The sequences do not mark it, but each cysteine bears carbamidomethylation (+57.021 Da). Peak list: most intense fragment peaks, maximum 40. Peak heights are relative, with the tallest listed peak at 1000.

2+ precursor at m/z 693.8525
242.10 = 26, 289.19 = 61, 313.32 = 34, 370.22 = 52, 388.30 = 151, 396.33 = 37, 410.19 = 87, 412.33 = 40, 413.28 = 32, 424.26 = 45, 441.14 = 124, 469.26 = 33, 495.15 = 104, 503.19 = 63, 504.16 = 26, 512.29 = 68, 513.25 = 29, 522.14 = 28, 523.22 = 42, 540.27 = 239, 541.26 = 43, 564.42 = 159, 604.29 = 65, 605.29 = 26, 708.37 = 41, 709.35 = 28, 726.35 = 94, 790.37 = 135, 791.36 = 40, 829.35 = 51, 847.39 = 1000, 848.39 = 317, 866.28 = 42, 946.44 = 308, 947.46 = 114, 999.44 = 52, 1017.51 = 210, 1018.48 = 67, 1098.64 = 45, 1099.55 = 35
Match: AGIQAVGEGTDVGGR [confident]
Mods: none | Monoisotopic mass: 1385.6899 Da | Precursor mass error: +0.4 ppm | Bond coverage: 10 of 14 | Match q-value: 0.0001 | Protein: Cell wall surface anchor family protein (Bd1334, Q6MNC5) | Measured neutral mass: 1385.690 Da | Residues the ladder does not order: A1-I3, G13-R15
Identified fragments: 242.10 b3; 289.19 y3; 388.30 y4; 441.14 b5; 503.19 y5; 504.16 y5 13C; 512.29 a6; 523.22 b6-NH3; 540.27 b6; 541.26 b6 13C; 564.42 y12-H2O²⁺; 604.29 y6; 605.29 y6 13C; 708.37 b8-H2O; 726.35 b8; 790.37 y8; 791.36 y8 13C; 829.35 y9-H2O; 847.39 y9; 848.39 y9 13C; 946.44 y10; 947.46 y10 13C; 1017.51 y11; 1018.48 y11 13C; 1098.64 b12; 1099.55 b12 13C

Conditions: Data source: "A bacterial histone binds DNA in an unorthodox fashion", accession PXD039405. For digestion, trypsin was used. Fragmentation technique: CID. Fragment tolerance: 0.5 m/z.